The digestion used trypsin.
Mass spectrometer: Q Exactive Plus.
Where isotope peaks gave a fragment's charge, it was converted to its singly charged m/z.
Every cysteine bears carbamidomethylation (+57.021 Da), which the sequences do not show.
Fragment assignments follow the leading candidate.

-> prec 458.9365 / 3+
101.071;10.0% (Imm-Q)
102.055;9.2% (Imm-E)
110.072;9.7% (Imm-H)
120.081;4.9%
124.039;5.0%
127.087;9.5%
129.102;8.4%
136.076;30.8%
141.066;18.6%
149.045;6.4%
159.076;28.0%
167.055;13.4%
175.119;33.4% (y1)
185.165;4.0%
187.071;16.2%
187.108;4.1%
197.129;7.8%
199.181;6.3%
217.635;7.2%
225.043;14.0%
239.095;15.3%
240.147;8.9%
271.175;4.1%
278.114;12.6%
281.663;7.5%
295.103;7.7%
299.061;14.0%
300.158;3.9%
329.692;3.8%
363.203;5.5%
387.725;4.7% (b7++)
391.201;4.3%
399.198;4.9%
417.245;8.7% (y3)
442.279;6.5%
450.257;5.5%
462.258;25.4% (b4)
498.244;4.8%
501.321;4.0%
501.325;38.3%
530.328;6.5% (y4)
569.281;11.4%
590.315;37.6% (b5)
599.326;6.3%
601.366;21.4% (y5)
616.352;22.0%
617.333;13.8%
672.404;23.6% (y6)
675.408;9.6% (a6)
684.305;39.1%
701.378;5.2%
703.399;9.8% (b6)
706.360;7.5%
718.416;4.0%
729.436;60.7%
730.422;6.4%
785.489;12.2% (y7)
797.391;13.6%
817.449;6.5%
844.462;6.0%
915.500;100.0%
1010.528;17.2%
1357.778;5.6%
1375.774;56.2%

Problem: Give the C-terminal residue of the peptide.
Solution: Arginine, symbol R.

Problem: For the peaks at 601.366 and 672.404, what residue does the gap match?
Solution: A residue mass of 71.037, that of alanine (A), matches the observed gap of 71.038.

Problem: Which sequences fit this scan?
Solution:
1) ARPHQLAALIER, probability 0.99

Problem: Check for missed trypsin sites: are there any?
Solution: None present.